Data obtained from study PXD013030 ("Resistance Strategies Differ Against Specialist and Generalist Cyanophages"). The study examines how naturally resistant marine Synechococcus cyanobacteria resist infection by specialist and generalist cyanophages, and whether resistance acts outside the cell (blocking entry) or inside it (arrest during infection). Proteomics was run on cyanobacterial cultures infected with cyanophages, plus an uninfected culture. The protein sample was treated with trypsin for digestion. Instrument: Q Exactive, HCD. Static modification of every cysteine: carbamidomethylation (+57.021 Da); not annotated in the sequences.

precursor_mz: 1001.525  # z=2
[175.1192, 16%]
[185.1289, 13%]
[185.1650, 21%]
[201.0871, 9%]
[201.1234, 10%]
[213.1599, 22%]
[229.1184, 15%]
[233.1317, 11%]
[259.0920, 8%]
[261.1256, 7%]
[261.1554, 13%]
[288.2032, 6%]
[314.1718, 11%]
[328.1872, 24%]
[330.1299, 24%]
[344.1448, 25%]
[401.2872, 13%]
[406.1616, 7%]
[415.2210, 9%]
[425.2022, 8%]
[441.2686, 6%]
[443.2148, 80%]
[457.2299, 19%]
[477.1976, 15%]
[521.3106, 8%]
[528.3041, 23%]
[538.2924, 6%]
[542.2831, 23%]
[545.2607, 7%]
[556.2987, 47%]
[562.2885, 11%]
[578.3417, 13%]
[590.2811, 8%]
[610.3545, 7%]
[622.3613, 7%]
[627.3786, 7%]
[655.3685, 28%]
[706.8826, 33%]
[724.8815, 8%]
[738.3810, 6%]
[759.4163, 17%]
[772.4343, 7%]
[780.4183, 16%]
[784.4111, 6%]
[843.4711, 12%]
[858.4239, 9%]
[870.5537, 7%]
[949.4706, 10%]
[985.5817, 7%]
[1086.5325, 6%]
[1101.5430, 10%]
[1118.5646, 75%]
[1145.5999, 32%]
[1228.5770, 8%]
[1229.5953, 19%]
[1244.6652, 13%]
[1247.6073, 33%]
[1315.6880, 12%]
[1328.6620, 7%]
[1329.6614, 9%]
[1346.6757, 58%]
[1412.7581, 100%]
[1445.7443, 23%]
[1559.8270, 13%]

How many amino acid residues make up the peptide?
17 residues long.

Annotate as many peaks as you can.
175.1192 [y1], 288.2032 [y2], 401.2872 [y3], 1145.5999 [y9], 1244.6652 [y10], 1412.7581 [y12], 706.8826 [y12(2+)], 1559.8270 [y13], 780.4183 [y13(2+)], 185.1289 [b2], 314.1718 [b3], 443.2148 [b4], 590.2811 [b5], 425.2022 [b4-H2O], 415.2210 [a4], 562.2885 [a5], 330.1299 [int(AEE)], 406.1616 [int(EEF)], 477.1976 [int(AEEF)]

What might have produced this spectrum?
IAEEFPAVCDQELVLIR - confident, 99%

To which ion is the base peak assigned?
Ion: y12. m/z: 1412.7581. Corresponds to the last 12 residues (PAVCDQELVLIR), charge 1+.